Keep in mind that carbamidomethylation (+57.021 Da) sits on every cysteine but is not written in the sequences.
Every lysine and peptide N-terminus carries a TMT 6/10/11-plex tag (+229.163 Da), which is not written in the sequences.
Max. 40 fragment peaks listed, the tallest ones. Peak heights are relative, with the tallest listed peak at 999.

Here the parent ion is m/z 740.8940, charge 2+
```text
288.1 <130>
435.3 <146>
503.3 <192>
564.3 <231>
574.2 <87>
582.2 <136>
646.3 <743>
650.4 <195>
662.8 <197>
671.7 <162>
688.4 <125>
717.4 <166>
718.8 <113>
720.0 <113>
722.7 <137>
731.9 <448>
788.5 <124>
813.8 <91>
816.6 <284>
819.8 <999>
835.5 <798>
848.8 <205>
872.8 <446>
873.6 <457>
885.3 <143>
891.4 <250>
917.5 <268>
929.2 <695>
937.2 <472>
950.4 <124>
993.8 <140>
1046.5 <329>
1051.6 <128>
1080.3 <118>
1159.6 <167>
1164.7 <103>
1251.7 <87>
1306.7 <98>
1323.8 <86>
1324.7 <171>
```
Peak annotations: y3 +IFR at 435.3 | y4 +E at 564.3 | y7 +AAE at 835.5 | y8 +D at 950.4 | y10 +TL at 1164.7 | b4 at 646.3 | b5 +A at 717.4 | b6 +A at 788.5 | b7 +E at 917.5 | b8 +E at 1046.5 | b9 +I at 1159.6 | b10 +F at 1306.7 | a3 at 503.3 | precursor-H2O^2 at 731.9
Putative peptide: STLDAAEEIFR (confidence 99%)
PTMs: only the fixed ones
Elemental formula: C62[13C]4H106N15[15N]O22
Monoisotopic mass: 1479.7772 Da
Mass error: -2.5 ppm
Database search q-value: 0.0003
Cleavage: one end was not made by the enzyme
Order not fixed by the main ion series: T2-L3

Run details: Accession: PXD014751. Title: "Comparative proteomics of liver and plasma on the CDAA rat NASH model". The sample is from Rattus norvegicus. Liver homogenised, or plasma depleted of six abundant proteins; SDS denaturation, TCEP/iodoacetamide, acetone precipitation, trypsin/LysC digest, TMT labelling, high-pH reversed-phase fractionation into 8 fractions; nanoLC C18 75 cm, Orbitrap Fusion Lumos SPS-MS3. Enzyme used for proteolysis: trypsin. Spectra were acquired by CID fragmentation; the instrument was Orbitrap Fusion Lumos. Fragment masses are of low resolution, good to about 0.5 m/z.